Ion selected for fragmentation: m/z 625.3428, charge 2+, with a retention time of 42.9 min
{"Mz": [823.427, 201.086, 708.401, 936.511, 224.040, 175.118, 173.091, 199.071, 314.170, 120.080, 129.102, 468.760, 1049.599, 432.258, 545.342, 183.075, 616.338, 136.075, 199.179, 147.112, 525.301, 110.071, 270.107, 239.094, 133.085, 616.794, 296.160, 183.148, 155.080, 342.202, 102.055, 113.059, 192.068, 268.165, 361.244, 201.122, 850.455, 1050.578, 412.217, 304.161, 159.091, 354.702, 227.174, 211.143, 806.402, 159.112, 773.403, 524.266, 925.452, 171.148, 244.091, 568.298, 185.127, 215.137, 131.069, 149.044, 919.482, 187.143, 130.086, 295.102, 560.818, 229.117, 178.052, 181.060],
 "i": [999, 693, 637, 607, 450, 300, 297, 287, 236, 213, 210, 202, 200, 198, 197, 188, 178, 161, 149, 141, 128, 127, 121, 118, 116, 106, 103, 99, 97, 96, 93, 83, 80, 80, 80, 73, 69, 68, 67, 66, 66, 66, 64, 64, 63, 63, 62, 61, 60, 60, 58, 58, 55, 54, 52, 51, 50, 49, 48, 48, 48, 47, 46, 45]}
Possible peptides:
#1 EALLDYLKER	0.99
Chemical formula: C56H92N14O18
Monoisotopic mass: 1248.6714 Da
Mass error: -0.3 ppm
Share of listed intensity explained: 65%
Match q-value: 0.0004
Observed mass: 1248.671 Da
What each peak is: 175.118 y1; 304.161 y2; 432.258 y3; 545.342 y4; 708.401 y5; 354.702 y5²⁺; 823.427 y6; 412.217 y6²⁺; 936.511 y7; 468.760 y7²⁺; 1049.599 y8; 525.301 y8²⁺; 560.818 y9²⁺; 201.086 b2; 314.170 b3; 806.402 y6-NH3; 919.482 y7-NH3; 183.075 b2-H2O; 296.160 b3-H2O; 524.266 b5-H2O; 102.055 a1; 173.091 a2; 616.338 precursor-H2O²⁺; 185.127 internal-AL; 199.179 internal-LL-CO; 201.122 internal-LD-CO; 227.174 internal-LL; 229.117 internal-LD; 342.202 internal-LLD; 136.075 immonium Y

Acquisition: The protease used was trypsin. Instrument = Q Exactive HF.